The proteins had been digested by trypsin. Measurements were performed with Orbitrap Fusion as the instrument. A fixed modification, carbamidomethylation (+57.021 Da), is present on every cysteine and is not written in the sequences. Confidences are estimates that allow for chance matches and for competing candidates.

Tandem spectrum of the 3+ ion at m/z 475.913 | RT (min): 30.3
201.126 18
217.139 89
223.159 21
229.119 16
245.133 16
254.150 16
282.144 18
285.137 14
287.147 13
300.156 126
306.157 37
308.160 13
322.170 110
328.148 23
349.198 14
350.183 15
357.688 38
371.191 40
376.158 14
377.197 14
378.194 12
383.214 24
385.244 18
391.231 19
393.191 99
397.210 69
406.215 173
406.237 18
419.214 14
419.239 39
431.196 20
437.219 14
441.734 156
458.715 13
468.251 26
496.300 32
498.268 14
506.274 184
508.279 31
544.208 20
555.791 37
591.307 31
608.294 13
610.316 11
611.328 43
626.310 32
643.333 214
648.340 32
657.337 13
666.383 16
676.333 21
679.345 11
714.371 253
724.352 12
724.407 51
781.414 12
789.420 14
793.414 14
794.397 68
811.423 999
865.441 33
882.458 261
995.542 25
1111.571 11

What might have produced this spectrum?
1) MIADIAPAHISMR	confident

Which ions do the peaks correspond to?
a2 = 217.139, int. DI = 229.119, b2 = 245.133, int. IAD = 300.156, y2 = 306.157, y5++ = 322.170, y6++ = 357.688, int. ADIA = 371.191, y3 = 393.191, y7-H2O++ = 397.210, y7++ = 406.215, int. PAHI = 419.239, b4 = 431.196, y8++ = 441.734, y4 = 506.274, y10++ = 555.791, y11++ = 591.307, b12++ = 626.310, y5 = 643.333, y6 = 714.371, y7-H2O = 793.414, y7-NH3 = 794.397, y7 = 811.423, y8-NH3 = 865.441, y8 = 882.458, y9 = 995.542